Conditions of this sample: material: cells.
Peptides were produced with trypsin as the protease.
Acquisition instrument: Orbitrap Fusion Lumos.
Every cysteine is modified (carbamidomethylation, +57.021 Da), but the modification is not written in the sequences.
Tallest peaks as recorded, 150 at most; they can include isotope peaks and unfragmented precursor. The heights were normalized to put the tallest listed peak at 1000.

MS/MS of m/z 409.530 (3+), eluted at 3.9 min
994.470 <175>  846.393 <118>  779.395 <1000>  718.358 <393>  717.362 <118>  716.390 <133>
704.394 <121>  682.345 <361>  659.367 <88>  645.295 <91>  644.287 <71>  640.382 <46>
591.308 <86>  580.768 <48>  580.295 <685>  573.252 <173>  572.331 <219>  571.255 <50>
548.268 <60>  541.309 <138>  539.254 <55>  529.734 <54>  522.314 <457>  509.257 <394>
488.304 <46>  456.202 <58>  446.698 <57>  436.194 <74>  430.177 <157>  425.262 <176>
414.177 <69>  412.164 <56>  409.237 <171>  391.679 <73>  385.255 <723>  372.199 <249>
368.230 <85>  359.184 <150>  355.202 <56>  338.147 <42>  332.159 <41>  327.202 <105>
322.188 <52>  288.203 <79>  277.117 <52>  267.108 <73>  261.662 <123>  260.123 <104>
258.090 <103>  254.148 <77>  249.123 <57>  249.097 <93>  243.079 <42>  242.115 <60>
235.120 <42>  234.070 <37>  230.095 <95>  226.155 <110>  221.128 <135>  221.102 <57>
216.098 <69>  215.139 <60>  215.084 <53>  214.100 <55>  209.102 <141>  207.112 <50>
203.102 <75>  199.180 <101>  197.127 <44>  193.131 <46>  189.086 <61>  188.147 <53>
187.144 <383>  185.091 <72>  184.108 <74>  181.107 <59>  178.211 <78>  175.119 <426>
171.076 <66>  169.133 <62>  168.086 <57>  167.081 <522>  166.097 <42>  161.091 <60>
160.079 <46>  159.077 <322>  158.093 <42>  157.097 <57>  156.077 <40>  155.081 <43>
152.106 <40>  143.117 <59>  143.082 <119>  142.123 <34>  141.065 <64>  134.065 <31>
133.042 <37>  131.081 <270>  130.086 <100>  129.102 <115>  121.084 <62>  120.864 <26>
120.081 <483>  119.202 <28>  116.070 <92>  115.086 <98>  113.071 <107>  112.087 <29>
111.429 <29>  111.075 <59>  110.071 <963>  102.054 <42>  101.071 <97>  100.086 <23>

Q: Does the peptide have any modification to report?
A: No modifications to list.

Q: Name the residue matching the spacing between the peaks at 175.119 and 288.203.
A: The gap comes to 113.084. The residue that fits is leucine or isoleucine (L/I), residue mass 113.084.

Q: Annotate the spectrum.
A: 175.119 [y1 +R], 288.203 [y2 +L], 385.255 [y3 +P], 193.131 [y3++], 522.314 [y4 +H], 261.662 [y4++], 682.345 [y5 +C], 779.395 [y6 +P], 158.093 [y1-NH3], 368.230 [y3-NH3], 243.079 [b2-NH3], 430.177 [b4-H2O], 101.071 [a1], 110.071 [Imm-H], 112.087 [Imm-R-NH3], 133.042 [Imm-C(cam)], 111.075 [Imm-H isotope]

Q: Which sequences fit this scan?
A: {"QMSTPCHPLR": "confident"}

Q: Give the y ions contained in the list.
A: y1, y2, y3, y4, y5 and y6.

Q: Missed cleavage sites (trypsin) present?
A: No.

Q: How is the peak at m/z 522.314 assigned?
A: Identity of m/z 522.314: y4 - the last 4 residues (HPLR), charge 1+.